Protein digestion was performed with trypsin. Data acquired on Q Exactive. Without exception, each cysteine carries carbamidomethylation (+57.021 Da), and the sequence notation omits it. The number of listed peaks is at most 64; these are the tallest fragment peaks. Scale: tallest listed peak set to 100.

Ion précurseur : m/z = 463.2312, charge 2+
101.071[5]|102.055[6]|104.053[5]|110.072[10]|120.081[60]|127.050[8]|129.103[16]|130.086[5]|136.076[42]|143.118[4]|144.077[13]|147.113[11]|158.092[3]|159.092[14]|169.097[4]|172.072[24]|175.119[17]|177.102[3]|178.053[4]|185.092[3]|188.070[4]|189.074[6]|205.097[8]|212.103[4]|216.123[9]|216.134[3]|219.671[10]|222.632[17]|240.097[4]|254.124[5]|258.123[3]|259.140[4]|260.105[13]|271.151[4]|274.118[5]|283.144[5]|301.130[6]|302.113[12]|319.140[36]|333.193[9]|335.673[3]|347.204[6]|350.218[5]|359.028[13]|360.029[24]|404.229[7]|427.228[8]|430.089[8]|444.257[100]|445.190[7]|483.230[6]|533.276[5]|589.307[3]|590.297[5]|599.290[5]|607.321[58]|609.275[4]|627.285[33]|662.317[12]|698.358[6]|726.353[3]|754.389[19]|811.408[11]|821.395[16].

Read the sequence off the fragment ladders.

Since the precursor at m/z 463.2312 has charge 2+, its neutral mass is 924.448 Da.

y fragments, read from the C-terminus, starting with one water and one proton (19.018):
y1 175.119: +156.101 = R
y3 347.204: +172.085 = a mass that would fit A + T
y4 444.257: +97.053 = P
y5 607.321: +163.064 = Y
y6 754.389: +147.068 = F
y7 811.408: +57.019 = G
How far from the last y ion to MH+? 114.05 = N

b-ion series, N-terminus onward, starting at 1.007 (a proton):
b2 172.072: +171.065 = a mass that would fit G + N
b3 319.140: +147.068 = F

These steps get as far as NGFYP(172.085 Da)R, leaving the gaps open.

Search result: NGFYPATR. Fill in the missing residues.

AT accounts for the 172.085 gap (calc. 172.085).
Calculated mass 924.445 Da; observed 924.448 Da.

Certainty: confident
Matched peaks: y_1 +R (175.119), y_3 +AT (347.204), y_4 +P (444.257), y_4^2 (222.632), y_5 +Y (607.321), y_6 +F (754.389), y_7 +G (811.408), b_2 +NG (172.072), b_3 +F (319.140), y_1-NH3 (158.092), y_2-NH3 (259.140), y_4-NH3 (427.228), y_5-H2O (589.307), y_5-NH3 (590.297), b_3-H2O (301.130), b_3-NH3 (302.113), a_2 (144.077), PA internal (169.097), GF-CO internal (177.102), GF internal (205.097), immonium F (120.081), immonium Y (136.076)